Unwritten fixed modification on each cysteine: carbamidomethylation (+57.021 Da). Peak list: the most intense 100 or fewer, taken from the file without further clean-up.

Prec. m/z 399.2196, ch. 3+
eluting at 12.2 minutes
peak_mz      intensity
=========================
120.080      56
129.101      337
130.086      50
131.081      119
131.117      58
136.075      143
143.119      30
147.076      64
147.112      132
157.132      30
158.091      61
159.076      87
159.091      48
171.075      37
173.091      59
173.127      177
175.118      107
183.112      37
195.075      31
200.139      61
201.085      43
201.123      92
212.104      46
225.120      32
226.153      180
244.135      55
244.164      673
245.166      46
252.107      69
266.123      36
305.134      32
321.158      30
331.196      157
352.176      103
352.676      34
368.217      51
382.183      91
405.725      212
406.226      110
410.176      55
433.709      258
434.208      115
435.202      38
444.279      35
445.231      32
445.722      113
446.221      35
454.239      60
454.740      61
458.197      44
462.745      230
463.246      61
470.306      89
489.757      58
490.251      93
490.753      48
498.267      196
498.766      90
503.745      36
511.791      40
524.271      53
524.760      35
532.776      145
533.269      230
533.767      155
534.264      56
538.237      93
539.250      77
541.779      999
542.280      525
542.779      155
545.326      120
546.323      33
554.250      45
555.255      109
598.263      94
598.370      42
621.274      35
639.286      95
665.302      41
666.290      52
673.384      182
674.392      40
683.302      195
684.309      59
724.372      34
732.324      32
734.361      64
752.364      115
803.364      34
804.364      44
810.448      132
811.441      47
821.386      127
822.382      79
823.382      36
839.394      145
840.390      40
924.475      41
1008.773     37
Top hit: ISANHQTLSPK
Probability correct: 99%
Next best: none close
Modifications: none
Matched intensity: 61%
Backbone bonds with an ion: 10 of 10
Protein match: Tetratricopeptide repeat-containing protein trd-1 (trd-1, P41842)
Location: 635-645
Protein's organism: Caenorhabditis elegans
Precursor neutral mass: 1194.637 Da
Annotated peaks: 129.10 y1-H2O | 130.09 y1-NH3 | 131.08 SA-CO internal | 147.11 y1 | 159.08 SA internal | 173.13 a2 | 183.11 b2-H2O | 201.12 b2 | 226.15 y2-H2O | 244.16 y2 | 245.17 y2 M+1 | 252.11 NH internal | 266.12 HQ internal | 331.20 y3 | 405.73 y7^2 | 406.23 y7^2 M+1 | 410.18 SANH internal | 444.28 y4 | 462.75 y8^2 | 463.25 y8^2 M+1 | 489.76 y9-NH3^2 | 498.27 y9^2 | 498.77 y9^2 M+1 | 532.78 y10-H2O^2 | 533.27 y10-NH3^2 | 533.77 y10-NH3^2 M+1 | 534.26 y10-NH3^2 M+2 | 541.78 y10^2 | 542.28 y10^2 M+1 | 542.78 y10^2 M+2 | 545.33 y5 | 673.38 y6 | 674.39 y6 M+1 | 724.37 a7 | 734.36 b7-H2O | 752.36 b7 | 810.45 y7 | 924.48 y8

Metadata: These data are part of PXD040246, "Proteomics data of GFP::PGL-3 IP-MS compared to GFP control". The analysed material came from Caenorhabditis elegans. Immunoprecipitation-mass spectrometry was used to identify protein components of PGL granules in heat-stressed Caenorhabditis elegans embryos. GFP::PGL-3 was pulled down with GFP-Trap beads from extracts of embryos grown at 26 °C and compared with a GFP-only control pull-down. Proteins were digested with trypsin. Spectra were recorded on Orbitrap Exploris 480 using HCD fragmentation.